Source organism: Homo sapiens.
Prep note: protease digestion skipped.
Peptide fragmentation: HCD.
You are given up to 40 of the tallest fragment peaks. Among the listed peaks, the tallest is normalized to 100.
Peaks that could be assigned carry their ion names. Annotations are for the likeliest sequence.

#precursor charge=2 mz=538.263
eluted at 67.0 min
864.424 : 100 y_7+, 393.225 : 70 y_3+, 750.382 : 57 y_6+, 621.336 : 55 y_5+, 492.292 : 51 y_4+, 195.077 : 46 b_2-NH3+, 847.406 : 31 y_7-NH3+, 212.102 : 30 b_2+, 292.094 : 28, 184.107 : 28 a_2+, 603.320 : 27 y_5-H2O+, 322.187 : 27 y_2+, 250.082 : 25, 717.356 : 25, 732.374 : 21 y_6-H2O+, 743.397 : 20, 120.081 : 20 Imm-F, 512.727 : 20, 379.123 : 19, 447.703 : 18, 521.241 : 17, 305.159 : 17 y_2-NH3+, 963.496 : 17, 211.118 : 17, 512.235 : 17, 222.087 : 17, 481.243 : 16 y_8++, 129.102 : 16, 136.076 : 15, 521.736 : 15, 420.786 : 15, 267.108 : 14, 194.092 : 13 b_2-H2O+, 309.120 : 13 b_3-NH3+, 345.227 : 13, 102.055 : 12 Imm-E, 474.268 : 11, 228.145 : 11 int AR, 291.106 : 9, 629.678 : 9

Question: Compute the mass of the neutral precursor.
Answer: 1074.511 Da, i.e. (m/z − 1.00728) × 2.

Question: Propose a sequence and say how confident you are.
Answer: NPNEEVARF
Confidence in the match: 99%